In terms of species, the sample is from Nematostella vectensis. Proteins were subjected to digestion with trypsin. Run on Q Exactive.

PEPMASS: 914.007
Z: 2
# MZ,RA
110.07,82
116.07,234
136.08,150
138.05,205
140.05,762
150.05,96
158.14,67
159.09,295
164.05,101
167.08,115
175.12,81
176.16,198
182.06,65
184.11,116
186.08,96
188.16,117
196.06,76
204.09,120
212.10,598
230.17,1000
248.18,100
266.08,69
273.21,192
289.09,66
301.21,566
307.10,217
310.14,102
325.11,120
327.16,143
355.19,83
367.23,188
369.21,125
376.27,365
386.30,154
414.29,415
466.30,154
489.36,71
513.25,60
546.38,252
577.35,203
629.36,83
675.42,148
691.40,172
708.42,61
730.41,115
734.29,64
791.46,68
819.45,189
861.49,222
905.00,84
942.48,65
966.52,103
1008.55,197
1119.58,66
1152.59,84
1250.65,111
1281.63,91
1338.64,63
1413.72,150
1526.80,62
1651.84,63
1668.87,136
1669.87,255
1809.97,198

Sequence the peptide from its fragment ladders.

The uncharged mass of the precursor at m/z 914.007 (2+) is 1825.999 Da.

Starting from water plus a proton (19.018), the y series reads from the C-terminus:
y1 376.27: +357.25 = K(+229.16)
y2 489.36: +113.09 = L/I
y3 546.38: +57.02 = G
y4 675.42: +129.04 = E
y? 861.49: +186.07 = perhaps W, or A + D, or E + G (order unknown)
y? 1008.55: +147.06 = F
y? 1250.65: +242.10 = perhaps N + Q (order unknown)
y? 1413.72: +163.07 = Y
y? 1526.80: +113.08 = L/I
How far from the last y ion to MH+? 300.21 = A with the terminal +229.16

b-ion series, N-terminus onward, starting at 1.007 (a proton):
b1 301.21: +300.20 = A with the terminal +229.16
b2 414.29: +113.08 = L/I
b3 577.35: +163.06 = Y
b4 691.40: +114.05 = N
b5 819.45: +128.05 = Q
b6 966.52: +147.07 = F
b? 1152.59: +186.07 = perhaps W, or A + D, or E + G (order unknown)
b? 1281.63: +129.04 = E
b? 1338.64: +57.01 = G
From: last b ion; to: whole peptide (MH+ - H2O); difference: 470.36 = perhaps K(+229.16) + L/I (order unknown)

Sequence with mass gaps: [TMT6plex]-ALYNQF[186.07 Da]EGLK[TMT6plex]. L = Leu or Ile.

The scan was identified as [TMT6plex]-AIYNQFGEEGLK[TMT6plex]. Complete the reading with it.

186.07 Da is GE, whose residues add up to 186.064.
Whole peptide: calculated 1825.998 Da, measured 1825.999.

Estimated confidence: 99%
Ions assigned:
136.08  Imm-Y
230.17  cleaved tag
273.21  a1
301.21  b1
376.27  y1
386.30  a2
414.29  b2
489.36  y2
546.38  y3
577.35  b3
675.42  y4
691.40  b4
791.46  a5
819.45  b5
861.49  y6
905.00  prec-H2O(2+)
966.52  b6
1008.55  y7
1119.58  y8-NH3
1152.59  b8
1250.65  y9
1281.63  b9
1338.64  b10
1413.72  y10
1526.80  y11